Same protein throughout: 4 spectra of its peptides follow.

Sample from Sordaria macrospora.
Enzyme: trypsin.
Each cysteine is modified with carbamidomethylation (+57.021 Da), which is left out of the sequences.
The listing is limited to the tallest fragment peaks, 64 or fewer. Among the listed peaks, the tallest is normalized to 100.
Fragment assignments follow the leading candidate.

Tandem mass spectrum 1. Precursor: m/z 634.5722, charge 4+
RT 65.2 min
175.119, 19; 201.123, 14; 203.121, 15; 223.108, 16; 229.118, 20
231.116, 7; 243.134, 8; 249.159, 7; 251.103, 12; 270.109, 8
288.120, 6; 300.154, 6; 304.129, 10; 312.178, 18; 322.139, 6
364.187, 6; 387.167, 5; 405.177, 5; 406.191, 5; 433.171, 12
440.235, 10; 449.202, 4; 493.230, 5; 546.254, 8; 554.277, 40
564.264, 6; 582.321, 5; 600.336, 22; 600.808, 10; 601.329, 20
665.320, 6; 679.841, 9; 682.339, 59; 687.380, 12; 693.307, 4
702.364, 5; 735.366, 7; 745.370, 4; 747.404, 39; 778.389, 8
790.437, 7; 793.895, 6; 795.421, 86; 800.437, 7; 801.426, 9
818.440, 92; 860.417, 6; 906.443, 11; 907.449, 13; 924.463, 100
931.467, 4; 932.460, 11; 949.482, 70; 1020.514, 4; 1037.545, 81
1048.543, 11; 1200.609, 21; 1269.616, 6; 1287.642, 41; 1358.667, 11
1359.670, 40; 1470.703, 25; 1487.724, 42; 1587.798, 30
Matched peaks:
- 175.119: y1 +R
- 312.178: y2 +H
- 440.235: y3 +Q
- 554.277: y4 +N
- 682.339: y5 +Q
- 795.421: y6 +L
- 924.463: y7 +E
- 1037.545: y8 +L
- 1200.609: y9 +Y
- 600.808: y9^2
- 1287.642: y10 +S
- 1358.667: y11 +A
- 679.841: y11^2
- 1487.724: y12 +E
- 793.895: y13^2 +V
- 600.336: b5
- 747.404: b6 +F
- 818.440: b7 +A
- 949.482: b8 +M
- 1048.543: b9 +V
- 778.389: y6-NH3
- 906.443: y7-H2O
- 1020.514: y8-NH3
- 1470.703: y12-NH3
- 735.366: y12-H2O^2
- 582.321: b5-H2O
- 800.437: b7-H2O
- 931.467: b8-H2O
- 932.460: b8-NH3
- 201.123: int VE-CO
- 203.121: int MV-CO
- 223.108: int SY-CO
- 229.118: int VE
- 231.116: int MV
- 243.134: int LE
- 251.103: int SY
- 270.109: int EAS-H2O
- 288.120: int EAS
- 300.154: int VEA
- 304.129: int ASY-H2O
- 322.139: int ASY
- 364.187: int SYL
- 449.202: int TEFA
- 493.230: int SYLE
Peptide call: KLQTEFAMVEASYLELQNQHR
Estimated confidence: 0.99

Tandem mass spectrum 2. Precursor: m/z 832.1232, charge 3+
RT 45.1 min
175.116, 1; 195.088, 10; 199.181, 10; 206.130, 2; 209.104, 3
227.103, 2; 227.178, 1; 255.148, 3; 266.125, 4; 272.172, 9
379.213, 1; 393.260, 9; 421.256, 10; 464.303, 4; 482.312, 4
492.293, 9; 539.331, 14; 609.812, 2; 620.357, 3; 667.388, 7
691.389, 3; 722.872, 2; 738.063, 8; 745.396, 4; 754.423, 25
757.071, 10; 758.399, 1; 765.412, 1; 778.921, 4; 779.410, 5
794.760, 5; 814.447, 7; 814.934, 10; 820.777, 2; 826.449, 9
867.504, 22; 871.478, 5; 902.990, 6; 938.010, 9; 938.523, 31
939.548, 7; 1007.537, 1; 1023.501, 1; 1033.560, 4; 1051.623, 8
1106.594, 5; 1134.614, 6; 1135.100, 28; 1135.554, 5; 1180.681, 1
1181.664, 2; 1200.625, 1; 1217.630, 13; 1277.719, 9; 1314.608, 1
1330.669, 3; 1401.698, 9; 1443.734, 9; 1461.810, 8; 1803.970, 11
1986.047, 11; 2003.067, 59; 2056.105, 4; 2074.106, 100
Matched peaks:
- 175.116: y1 +R
- 272.172: y2 +P
- 482.312: y4 +PI
- 539.331: y5 +G
- 667.388: y6 +Q
- 754.423: y7 +S
- 867.504: y8 +L
- 1051.623: y10 +LA
- 1180.681: y11 +E
- 1277.719: y12 +P
- 1461.810: y14 +PS
- 1803.970: y17 +GRE
- 938.010: y18^2 +A
- 2003.067: y19 +Q
- 2074.106: y20 +A
- 227.178: b2 +LI
- 421.256: b4 +GH
- 492.293: b5 +A
- 620.357: b6 +Q
- 691.389: b7 +A
- 1033.560: b10 +GRE
- 1217.630: b12 +PS
- 1443.734: b14 +PE
- 778.921: b15^2 +L
- 255.148: y2-NH3
- 1986.047: y19-NH3
- 2056.105: y20-H2O
- 1200.625: b12-NH3
- 199.181: a2
- 393.260: a4
- 826.449: p-NH3^3
- 195.088: int GH
- 209.104: int HA
- 227.103: int EP
- 266.125: int GHA
Peptide call: LIGHAQAGREPSPELALSQGPIPR
Estimated confidence: 0.99

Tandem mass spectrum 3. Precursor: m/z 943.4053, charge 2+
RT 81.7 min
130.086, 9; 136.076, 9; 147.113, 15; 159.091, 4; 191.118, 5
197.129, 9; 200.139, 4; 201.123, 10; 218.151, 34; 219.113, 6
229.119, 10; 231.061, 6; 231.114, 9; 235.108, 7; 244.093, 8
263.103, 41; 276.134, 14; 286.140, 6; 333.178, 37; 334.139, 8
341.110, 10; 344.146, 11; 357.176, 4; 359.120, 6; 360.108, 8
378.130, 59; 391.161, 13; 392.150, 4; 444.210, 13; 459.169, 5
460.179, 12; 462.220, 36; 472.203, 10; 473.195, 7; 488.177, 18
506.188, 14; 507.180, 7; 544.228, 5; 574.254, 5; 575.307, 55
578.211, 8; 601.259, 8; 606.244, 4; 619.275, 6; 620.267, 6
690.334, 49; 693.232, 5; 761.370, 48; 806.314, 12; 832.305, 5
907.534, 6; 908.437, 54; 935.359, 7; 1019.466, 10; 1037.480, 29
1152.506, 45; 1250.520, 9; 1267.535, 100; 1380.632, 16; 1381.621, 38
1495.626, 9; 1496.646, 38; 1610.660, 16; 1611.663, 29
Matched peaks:
- 147.113: y1 +K
- 218.151: y2 +A
- 333.178: y3 +D
- 462.220: y4 +E
- 575.307: y5 +L
- 690.334: y6 +D
- 761.370: y7 +A
- 908.437: y8 +F
- 1037.480: y9 +E
- 1152.506: y10 +D
- 1267.535: y11 +D
- 1380.632: y12 +L
- 1610.660: y14 +DD
- 276.134: b3 +GAF
- 391.161: b4 +D
- 506.188: b5 +D
- 619.275: b6 +L
- 130.086: y1-NH3
- 200.139: y2-H2O
- 201.123: y2-NH3
- 444.210: y4-H2O
- 1019.466: y9-H2O
- 1250.520: y11-NH3
- 488.177: b5-H2O
- 601.259: b6-H2O
- 191.118: int AF-CO
- 219.113: int AF
- 229.119: int DL
- 231.061: int DD
- 235.108: int FD-CO
- 263.103: int FD
- 334.139: int AFD
- 344.146: int DDL
- 378.130: int FDD
- 1611.663: y14 13C
Peptide call: GAFDDLDDEFADLEDAK
Estimated confidence: 0.99

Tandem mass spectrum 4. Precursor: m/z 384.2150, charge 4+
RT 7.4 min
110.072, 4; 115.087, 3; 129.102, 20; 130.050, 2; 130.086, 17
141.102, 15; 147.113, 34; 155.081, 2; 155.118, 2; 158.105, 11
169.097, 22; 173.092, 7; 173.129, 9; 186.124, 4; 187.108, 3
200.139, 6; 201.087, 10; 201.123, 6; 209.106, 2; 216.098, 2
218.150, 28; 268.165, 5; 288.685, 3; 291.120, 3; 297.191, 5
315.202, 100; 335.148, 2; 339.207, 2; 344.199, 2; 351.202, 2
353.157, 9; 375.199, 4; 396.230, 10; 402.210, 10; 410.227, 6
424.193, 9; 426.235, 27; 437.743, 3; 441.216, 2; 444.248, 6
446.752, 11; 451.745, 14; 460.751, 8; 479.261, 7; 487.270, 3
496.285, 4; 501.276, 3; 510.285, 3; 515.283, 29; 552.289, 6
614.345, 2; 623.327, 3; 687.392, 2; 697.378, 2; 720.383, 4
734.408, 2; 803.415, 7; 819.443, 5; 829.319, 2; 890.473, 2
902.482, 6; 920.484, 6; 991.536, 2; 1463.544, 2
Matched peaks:
- 147.113: y1 +K
- 218.150: y2 +A
- 315.202: y3 +P
- 158.105: y3^2
- 444.248: y4 +E
- 515.283: y5 +A
- 614.345: y6 +V
- 216.098: b2 +NT
- 353.157: b3 +H
- 424.193: b4 +A
- 552.289: b5 +K
- 720.383: b7 +PA
- 819.443: b8 +V
- 410.227: b8^2
- 460.751: b9^2 +T
- 510.285: b10^2 +V
- 129.102: y1-H2O
- 130.086: y1-NH3
- 200.139: y2-H2O
- 201.123: y2-NH3
- 297.191: y3-H2O
- 426.235: y4-H2O
- 335.148: b3-H2O
- 902.482: b9-H2O
- 451.745: b9-H2O^2
- 501.276: b10-H2O^2
- 141.102: int PA-CO
- 169.097: int PA
- 173.092: int AE-CO
- 201.087: int AE
- 268.165: int PAV
- 110.072: Imm-H
Peptide call: NTHAKPAVTVAEPAK
Estimated confidence: 0.99

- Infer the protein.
  EDE1 protein (SMACR_08160, A0A8S8ZCT8).

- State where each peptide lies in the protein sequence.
  LIGHAQAGREPSPELALSQGPIPR (83-106), KLQTEFAMVEASYLELQNQHR (612-632), NTHAKPAVTVAEPAK (933-947), GAFDDLDDEFADLEDAK (1122-1138).

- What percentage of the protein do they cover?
  The coverage comes to 77 of 1332 residues, or 6%.